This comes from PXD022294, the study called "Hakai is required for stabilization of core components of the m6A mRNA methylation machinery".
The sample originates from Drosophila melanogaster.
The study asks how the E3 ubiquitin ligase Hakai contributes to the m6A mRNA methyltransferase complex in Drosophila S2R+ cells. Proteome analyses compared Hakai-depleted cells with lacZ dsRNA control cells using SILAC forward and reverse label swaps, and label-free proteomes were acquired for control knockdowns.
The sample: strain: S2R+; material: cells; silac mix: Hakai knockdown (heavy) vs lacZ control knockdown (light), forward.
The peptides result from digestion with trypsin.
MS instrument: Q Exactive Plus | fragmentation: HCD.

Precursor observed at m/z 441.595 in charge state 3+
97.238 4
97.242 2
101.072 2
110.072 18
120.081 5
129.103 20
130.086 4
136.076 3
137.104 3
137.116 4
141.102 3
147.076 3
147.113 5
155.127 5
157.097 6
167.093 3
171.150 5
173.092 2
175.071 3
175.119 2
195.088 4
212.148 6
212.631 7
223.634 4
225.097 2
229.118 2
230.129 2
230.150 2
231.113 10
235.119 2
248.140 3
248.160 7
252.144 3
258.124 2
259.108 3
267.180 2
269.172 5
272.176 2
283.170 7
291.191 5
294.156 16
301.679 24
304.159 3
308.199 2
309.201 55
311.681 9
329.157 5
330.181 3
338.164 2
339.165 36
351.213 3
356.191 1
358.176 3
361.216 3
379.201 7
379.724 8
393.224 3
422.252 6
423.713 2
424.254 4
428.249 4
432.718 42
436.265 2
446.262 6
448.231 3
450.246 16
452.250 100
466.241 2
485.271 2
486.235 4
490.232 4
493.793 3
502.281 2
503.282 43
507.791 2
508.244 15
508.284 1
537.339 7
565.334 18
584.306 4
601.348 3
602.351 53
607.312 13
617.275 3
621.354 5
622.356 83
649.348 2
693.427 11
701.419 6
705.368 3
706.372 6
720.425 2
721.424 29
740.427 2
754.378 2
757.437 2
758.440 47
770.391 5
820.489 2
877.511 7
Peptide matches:
1. R(+10.01)GDIIGVVGHPGK(+8.01) | firm
Modifications: a heavy SILAC label on R1 and a heavy SILAC label on K13
Chemical formula: C45[13C]12H97N13[15N]6O16
Share of listed intensity explained: 71%
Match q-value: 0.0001
Stretches of unproven order: R1-D3
Labelled peaks:
- 110.07: imm(H)
- 129.10: int GV-CO
- 137.12: y1-H2O
- 155.13: y1
- 157.10: int GV
- 167.09: int GH-CO
- 195.09: int GH
- 212.15: y2
- 223.63: y4²⁺
- 229.12: int DI
- 235.12: int HP
- 252.14: y5²⁺
- 283.17: b5²⁺
- 291.19: y3-H2O
- 294.16: int VGH
- 301.68: y6²⁺
- 309.20: y3
- 311.68: b6²⁺
- 339.17: b3
- 351.21: y7²⁺
- 361.22: b7²⁺
- 379.72: y8²⁺
- 393.22: int VVGH
- 424.25: a4
- 428.25: y4-H2O
- 436.27: y9²⁺
- 446.26: y4
- 452.25: b4
- 503.28: y5
- 507.79: b10²⁺
- 537.34: a5
- 565.33: b5
- 602.35: y6
- 622.36: b6
- 693.43: a7
- 701.42: y7
- 721.42: b7
- 758.44: y8
- 820.49: b8
- 877.51: b9